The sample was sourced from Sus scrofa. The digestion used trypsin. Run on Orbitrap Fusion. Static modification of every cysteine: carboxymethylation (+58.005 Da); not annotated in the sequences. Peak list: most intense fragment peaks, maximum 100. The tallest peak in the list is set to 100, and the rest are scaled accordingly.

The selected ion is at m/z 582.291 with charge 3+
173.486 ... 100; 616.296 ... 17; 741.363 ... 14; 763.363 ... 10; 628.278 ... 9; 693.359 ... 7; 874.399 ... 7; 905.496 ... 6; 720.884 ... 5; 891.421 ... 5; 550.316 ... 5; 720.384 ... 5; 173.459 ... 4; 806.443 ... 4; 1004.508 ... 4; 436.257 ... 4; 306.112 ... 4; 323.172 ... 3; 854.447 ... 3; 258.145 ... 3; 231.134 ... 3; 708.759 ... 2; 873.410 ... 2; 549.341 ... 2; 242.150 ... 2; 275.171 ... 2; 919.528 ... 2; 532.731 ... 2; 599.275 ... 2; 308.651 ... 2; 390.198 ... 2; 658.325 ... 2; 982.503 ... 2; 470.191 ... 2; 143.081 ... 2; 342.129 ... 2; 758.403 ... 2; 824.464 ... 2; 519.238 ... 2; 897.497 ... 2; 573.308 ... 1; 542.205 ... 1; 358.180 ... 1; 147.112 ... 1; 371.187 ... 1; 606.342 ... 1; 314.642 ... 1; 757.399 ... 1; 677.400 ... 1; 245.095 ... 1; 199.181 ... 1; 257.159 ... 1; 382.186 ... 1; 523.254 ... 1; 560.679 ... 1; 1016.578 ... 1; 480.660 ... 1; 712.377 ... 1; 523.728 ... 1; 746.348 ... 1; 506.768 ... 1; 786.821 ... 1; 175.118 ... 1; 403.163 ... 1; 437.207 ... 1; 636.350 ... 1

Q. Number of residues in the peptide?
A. 15 residues.

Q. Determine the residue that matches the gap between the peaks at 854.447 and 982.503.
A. Observed difference: 128.056. Matching residue: glutamine (Q). Residue mass: 128.059.

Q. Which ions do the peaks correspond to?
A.
y1 +K 147.112
y2 +Q 275.171
y3 +D 390.198
y4 +E 519.238
y5 +P 616.296
y5(2+) 308.651
y6 +F 763.363
y6(2+) 382.186
y7 +Q 891.421
y8 +I 1004.508
y12(2+) 720.384
b2 +AA 143.081
b3 +M(+31.99) 306.112
b4 +P 403.163
b6 +PQ 628.278
b7 +I 741.363
b8 +I 854.447
b9 +Q 982.503
y2-17 258.145
y5-17 599.275
y7-18 873.410
y7-17 874.399
y7-18(2+) 437.207
PPQ internal 323.172
PED internal 342.129
PPQI internal 436.257
PEDQ internal 470.191
PPQII internal 549.341
PPQIIQ internal 677.400
y12(2+) M+1 720.884

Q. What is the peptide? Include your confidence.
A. {"AAM(+31.99)PPQIIQFPEDQK": "probable, 90%"}

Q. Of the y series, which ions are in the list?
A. y1, y2, y3, y4, y5, y6, y7, y8 and y12.